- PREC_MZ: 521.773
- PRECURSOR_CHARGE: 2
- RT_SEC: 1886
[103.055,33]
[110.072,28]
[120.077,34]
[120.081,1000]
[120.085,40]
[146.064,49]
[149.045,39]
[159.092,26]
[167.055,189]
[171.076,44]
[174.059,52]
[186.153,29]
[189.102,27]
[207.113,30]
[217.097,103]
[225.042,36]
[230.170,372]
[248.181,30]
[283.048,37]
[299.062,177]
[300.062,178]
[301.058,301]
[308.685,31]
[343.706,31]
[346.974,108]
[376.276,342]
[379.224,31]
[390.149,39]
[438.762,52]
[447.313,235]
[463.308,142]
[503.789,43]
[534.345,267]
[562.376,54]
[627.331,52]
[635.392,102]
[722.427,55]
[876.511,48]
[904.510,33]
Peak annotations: y1 376.276, y2 447.313, y3 534.345, y4 635.392, y5 722.427, b1 174.059, b3-H2O 390.149, a1 146.064, imm. F 120.081, tag ion 230.170
Assignment: [+42.0106]-MFSTSAK[+229.1629]
Probability: 99%
Competing matches: none in contention
PTMs: acetylation on the N-terminus and a TMT 6/10/11-plex tag on K7
Elemental formula: C43[13C]4H76N9[15N]O14S
Share of listed intensity explained: 56%
Bonds covered: 6 of 6
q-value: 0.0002
Protein: Small ribosomal subunit protein eS7 (rps7, P62084)
Location: 1-7
Taxon: Danio rerio
Neutral mass: 1041.531 Da
Order not shown by the fragments: none

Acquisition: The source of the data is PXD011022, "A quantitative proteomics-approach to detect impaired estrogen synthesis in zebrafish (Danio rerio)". Sample species: Danio rerio. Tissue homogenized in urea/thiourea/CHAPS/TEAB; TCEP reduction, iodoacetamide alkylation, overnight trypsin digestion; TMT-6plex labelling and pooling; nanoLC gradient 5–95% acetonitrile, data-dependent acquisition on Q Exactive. Recorded for this sample: material: testis; time: 21 days exposure. Peptides were produced with trypsin as the protease. The experiment used Q Exactive as its mass spectrometer.